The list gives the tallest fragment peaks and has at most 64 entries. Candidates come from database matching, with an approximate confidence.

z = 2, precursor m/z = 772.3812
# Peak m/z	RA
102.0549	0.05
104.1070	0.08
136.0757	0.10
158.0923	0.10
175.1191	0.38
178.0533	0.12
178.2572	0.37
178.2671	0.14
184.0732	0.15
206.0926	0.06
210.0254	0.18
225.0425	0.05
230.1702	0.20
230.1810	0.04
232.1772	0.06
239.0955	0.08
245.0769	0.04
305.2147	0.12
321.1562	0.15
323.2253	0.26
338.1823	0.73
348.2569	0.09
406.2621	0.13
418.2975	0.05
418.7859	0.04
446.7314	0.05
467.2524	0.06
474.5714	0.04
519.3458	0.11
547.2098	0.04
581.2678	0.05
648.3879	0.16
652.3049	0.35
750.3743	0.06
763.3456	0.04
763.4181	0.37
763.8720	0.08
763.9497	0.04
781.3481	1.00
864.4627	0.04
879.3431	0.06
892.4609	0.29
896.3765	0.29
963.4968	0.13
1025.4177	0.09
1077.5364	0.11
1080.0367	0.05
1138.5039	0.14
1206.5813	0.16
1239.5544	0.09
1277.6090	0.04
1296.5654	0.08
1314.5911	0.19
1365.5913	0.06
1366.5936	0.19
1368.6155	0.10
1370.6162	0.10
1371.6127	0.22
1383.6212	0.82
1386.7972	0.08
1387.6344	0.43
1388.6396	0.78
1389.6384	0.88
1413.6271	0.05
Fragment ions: 102.0549 is E immonium | 136.0757 is Y immonium | 158.0923 is y1-NH3 | 175.1191 is y1 | 245.0769 is internal ED | 305.2147 is whole tag | 321.1562 is y2-NH3 | 338.1823 is y2 | 406.2621 is b1 | 519.3458 is b2 | 581.2678 is y4 | 648.3879 is b3 | 652.3049 is y5 | 763.4181 is b4 | 763.8720 is parent-NH3(2+) | 781.3481 is y6 | 864.4627 is a5 | 879.3431 is y7-NH3 | 892.4609 is b5 | 896.3765 is y7 | 963.4968 is b6 | 1025.4177 is y8 | 1077.5364 is b7 | 1138.5039 is y9 | 1206.5813 is b8
Proposed sequence: [+304.2071]-TLEDQ[+0.9840]ANEYR
Confidence in the match: 0.99
Alternatives: none
Calculated monoisotopic mass: 1542.7487 Da; Precursor mass error: -0.5 ppm; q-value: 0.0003; Precursor neutral mass: 1542.748 Da

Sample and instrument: The sample was sourced from Mus musculus. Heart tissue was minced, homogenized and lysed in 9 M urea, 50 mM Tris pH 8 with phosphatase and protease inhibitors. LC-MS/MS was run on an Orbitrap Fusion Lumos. Sample details: material: heart. The digest was prepared with trypsin. Instrument: Orbitrap Fusion Lumos; fragmentation: HCD.